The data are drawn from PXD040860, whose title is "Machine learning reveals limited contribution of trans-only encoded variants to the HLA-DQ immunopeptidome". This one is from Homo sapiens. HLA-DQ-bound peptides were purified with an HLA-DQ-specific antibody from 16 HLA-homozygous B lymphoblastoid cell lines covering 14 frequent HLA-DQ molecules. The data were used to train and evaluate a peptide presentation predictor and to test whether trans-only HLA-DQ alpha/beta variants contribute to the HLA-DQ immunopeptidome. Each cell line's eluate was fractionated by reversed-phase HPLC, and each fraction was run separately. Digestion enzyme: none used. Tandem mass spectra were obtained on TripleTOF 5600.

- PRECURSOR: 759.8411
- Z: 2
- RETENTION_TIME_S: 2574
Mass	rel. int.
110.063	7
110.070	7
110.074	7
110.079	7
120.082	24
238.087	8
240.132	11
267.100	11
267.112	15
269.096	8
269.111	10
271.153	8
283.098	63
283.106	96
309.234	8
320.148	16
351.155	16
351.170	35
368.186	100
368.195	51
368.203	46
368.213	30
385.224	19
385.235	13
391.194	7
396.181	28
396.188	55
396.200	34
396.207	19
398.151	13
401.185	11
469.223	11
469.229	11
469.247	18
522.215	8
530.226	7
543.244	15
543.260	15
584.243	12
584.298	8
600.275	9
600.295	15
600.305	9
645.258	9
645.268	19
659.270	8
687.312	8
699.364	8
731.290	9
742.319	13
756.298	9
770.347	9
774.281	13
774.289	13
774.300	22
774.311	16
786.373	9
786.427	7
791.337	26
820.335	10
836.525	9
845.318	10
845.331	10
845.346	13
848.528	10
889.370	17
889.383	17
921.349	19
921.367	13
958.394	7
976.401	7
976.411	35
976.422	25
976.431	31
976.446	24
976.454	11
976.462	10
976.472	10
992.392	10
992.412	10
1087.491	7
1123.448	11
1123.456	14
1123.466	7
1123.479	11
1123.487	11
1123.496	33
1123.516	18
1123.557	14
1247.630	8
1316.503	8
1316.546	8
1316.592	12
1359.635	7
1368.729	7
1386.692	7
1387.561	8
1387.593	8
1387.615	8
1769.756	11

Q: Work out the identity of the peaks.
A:
  110.070 H immonium
  120.082 F immonium
  283.106 b3+
  368.195 a4+
  396.188 b4+
  469.247 y4+
  543.260 b5+
  600.275 y5+
  699.364 y6+
  786.373 y7+
  820.335 b8+
  889.383 y8+
  958.394 y9-H2O+
  976.422 y9+
  1123.487 y10+
  1316.546 b12+
  1387.561 b13+

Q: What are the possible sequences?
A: [Gln->pyro-Glu]-QGNIFSCSVMHEAL (prob. 0.99)

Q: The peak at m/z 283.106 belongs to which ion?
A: Assignment for m/z 283.106: b3+, i.e. the first 3 residues (QGN), charge 1+.